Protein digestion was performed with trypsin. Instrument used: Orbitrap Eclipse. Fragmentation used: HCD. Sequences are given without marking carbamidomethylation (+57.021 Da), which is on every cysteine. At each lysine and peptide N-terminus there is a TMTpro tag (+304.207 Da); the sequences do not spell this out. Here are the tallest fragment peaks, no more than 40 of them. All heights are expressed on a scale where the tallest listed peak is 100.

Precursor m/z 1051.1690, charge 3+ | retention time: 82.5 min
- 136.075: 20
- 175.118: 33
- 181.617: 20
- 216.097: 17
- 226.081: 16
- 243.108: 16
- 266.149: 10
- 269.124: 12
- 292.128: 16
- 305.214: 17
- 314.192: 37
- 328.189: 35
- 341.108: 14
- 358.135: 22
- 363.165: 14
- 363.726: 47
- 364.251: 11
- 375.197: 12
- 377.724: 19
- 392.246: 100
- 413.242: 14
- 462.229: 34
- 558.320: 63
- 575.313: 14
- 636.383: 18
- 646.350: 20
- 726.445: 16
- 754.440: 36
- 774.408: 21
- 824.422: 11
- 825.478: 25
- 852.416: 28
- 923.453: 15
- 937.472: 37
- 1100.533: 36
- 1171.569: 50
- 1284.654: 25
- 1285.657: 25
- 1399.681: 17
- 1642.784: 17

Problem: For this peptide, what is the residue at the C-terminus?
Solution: That is arginine (R).

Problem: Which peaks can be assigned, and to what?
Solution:
175.12,y1 +R
375.20,y3 +AE
462.23,y4 +S
575.31,y5 +L
646.35,y6 +A
774.41,y7 +Q
937.47,y8 +Y
1100.53,y9 +Y
1171.57,y10 +A
1284.65,y11 +I
1399.68,y12 +D
392.25,b1 +S
852.42,b5
923.45,b6 +A
558.32,b3-H3PO4
754.44,b5-H3PO4
825.48,b6-H3PO4
364.25,a1
824.42,a5
216.10,NT internal
243.11,NQ internal
292.13,YQ internal
358.14,NQD internal
363.17,YQA internal
136.08,imm(Y)
305.21,whole tag
1285.66,y11 M+1

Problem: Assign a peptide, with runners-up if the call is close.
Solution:
1. SPS[Phospho]PVANTDASVNQDIAYYQALSAER	98%